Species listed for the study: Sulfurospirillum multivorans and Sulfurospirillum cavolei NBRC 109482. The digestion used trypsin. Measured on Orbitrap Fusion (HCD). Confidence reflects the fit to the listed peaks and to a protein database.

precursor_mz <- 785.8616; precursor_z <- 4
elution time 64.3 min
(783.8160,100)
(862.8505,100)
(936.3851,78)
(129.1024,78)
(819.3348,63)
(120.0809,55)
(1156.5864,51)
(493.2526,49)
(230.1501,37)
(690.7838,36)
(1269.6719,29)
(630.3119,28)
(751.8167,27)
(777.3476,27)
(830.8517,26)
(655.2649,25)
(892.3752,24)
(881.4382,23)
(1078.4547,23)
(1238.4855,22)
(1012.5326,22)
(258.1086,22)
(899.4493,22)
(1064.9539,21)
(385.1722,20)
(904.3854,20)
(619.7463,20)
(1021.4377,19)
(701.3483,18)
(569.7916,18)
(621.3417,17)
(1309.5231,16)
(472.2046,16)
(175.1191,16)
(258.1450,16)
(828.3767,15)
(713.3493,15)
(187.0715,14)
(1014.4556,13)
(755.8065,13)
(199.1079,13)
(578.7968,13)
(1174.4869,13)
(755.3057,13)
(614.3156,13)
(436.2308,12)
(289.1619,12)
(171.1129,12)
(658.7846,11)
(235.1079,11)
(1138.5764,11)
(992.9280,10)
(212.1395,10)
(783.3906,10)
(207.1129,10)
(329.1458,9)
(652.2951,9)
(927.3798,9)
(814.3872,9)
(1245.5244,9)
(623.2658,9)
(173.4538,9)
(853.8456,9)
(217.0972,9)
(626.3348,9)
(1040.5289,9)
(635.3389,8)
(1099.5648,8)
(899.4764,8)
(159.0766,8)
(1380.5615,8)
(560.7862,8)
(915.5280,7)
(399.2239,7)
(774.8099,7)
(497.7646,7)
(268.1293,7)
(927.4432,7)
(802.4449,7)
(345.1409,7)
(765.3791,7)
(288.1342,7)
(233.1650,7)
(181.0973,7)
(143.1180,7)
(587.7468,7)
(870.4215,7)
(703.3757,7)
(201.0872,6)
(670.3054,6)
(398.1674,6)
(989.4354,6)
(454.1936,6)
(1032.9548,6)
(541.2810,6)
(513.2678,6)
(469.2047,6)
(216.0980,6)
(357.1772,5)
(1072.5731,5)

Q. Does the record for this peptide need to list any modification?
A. Yes, record carbamidomethylation on C21 and oxidation on M24.

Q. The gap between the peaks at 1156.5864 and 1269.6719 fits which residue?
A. The gap is 113.0855, which matches leucine or isoleucine (L/I), residue mass 113.0841.

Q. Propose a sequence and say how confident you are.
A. TKPTGESPTLSGLFSAGEAAC(+57.02)WDM(+15.99)HGFNR
Confidence: near certain
Lower-ranked matches: none close

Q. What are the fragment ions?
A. 120.0809 imm F; 143.1180 int(GL-CO); 159.0766 int(TG); 171.1129 int(GL); 175.1191 y1+; 181.0973 int(PT-H2O); 187.0715 int(GE); 199.1079 int(PT); 201.0872 int(EA); 207.1129 int(FS-CO); 212.1395 b2-H2O+; 216.0980 int(SAG); 217.0972 int(FS-H2O); 230.1501 b2+; 235.1079 int(FS); 258.1086 int(AGE); 258.1450 int(LSG); 289.1619 y2+; 329.1458 int(AGEA); 345.1409 int(SAGE); 385.1722 int(PTGE); 399.2239 int(SPTL); 436.2308 y3+; 472.2046 int(PTGES); 493.2526 y4+; 497.7646 b10-H2O++; 541.2810 b11-H2O++; 569.7916 b12-H2O++; 578.7968 b12++; 587.7468 y9-CH4SO++; 614.3156 b6+; 619.7463 y9++; 623.2658 y10-CH4SO++; 626.3348 b13-H2O++; 630.3119 y5+; 635.3389 b13++; 655.2649 y10++; 658.7846 y11-CH4SO++; 690.7838 y11++; 701.3483 b7+; 713.3493 y6-CH4SO+; 751.8167 y13-CH4SO++; 755.3057 y12++; 755.8065 y12++ isotope; 774.8099 y13-H2O++; 777.3476 y6+; 783.8160 y13++; 819.3348 y14++; 828.3767 y7-CH4SO+; 830.8517 y15-CH4SO++; 853.8456 y15-H2O++; 862.8505 y15++; 881.4382 b9-H2O+; 892.3752 y7+; 899.4493 b9+; 904.3854 y16-CH4SO++; 927.3798 y16-H2O++; 936.3851 y16++; 989.4354 b28+++; 992.9280 y17++; 1012.5326 b10+; 1014.4556 y8-CH4SO+; 1021.4377 y18++; 1032.9548 y19-CH4SO++; 1064.9539 y19++; 1078.4547 y8+; 1099.5648 b11+; 1138.5764 b12-H2O+; 1156.5864 b12+; 1174.4869 y9-CH4SO+; 1238.4855 y9+; 1245.5244 y10-CH4SO+; 1269.6719 b13+; 1309.5231 y10+; 1380.5615 y11+

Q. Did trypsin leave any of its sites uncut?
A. No.

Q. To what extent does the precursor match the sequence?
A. Calc. m/z 785.8605, error +1.4 ppm.

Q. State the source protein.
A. Fumarate reductase flavoprotein subunit (frdA, A0AA86AJI6, Sulfurospirillum multivorans), residues 381 to 409.

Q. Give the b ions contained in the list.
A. b2, b6, b7, b9, b10, b11, b12, b13 and b28.